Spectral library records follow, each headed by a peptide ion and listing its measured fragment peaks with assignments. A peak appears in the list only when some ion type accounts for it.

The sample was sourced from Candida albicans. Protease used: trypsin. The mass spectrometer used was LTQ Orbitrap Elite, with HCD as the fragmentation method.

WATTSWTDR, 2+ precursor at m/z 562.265
159.092, 1.00 [imm W]; 175.120, 0.55 [y1]; 230.131, 0.37 [a2]; 258.124, 0.20 [b2]
391.196, 0.13 [y3]; 577.275, 0.15 [y4]; 664.308, 0.26 [y5]; 765.357, 0.27 [y6]
866.404, 0.63 [y7]; 937.441, 0.36 [y8]
ID confidence: almost certain

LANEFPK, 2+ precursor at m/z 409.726
120.082, 0.14 [imm F]; 129.103, 0.30 [y1-H2O]; 130.087, 0.10 [y1-NH3]; 147.114, 0.24 [y1]
157.134, 0.28 [a2]; 185.130, 0.08 [b2]; 226.156, 0.16 [y2-H2O]; 244.167, 1.00 [y2]
391.238, 0.09 [y3]; 634.322, 0.11 [y5]; 705.360, 0.19 [y6]
ID confidence: almost certain

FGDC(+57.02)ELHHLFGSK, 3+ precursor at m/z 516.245
102.056, 0.03 [imm E]; 110.072, 0.14 [imm H]; 120.082, 1.00 [imm F]; 129.103, 0.14 [y1-H2O]
130.087, 0.07 [y1-NH3]; 133.044, 0.04 [imm C(cam)]; 147.114, 0.11 [y1]; 177.103, 0.04 [a2]
205.098, 0.04 [b2]; 223.157, 0.02 [int LH-CO]; 234.146, 0.03 [y2]; 251.151, 0.03 [int LH]
261.159, 0.03 [int LF]; 275.127, 0.02 [int HH]; 290.082, 0.03 [int C(+57.02)E]; 291.168, 0.07 [y3]
333.088, 0.02 [int GDC(+57.02)]; 413.225, 0.02 [y7++]; 438.238, 0.06 [y4]; 551.322, 0.04 [y5]
614.306, 0.03 [y10++]; 688.378, 0.07 [y6]; 700.328, 0.05 [y12++]; 825.440, 0.04 [y7]
938.518, 0.02 [y8]
ID confidence: almost certain

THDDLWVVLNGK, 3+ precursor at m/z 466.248
110.072, 0.21 [imm H]; 129.103, 0.27 [y1-H2O]; 130.087, 0.11 [y1-NH3]; 147.114, 0.20 [y1]
159.093, 1.00 [imm W]; 171.150, 0.11 [int VV-CO]; 185.166, 0.11 [int VL-CO]; 186.125, 0.06 [y2-H2O]
199.145, 0.10 [int VV]; 204.136, 0.32 [y2]; 213.161, 0.08 [int VL]; 228.136, 0.04 [int LN]
239.115, 0.26 [b2]; 253.095, 0.05 [int HD]; 301.153, 0.16 [y3-NH3]; 318.179, 0.31 [y3]
354.143, 0.07 [b3]; 368.123, 0.07 [int HDD]; 414.237, 0.09 [y4-NH3]; 431.264, 0.28 [y4]
451.160, 0.04 [b4-H2O]; 469.170, 0.35 [b4]; 481.209, 0.04 [int HDDL]; 530.333, 0.32 [y5]
554.260, 0.13 [a5]; 564.245, 0.06 [b5-H2O]; 582.255, 0.31 [b5]; 629.402, 0.12 [y6]
740.339, 0.06 [a6]; 750.326, 0.03 [b6-H2O]; 768.334, 0.13 [b6]
ID confidence: almost certain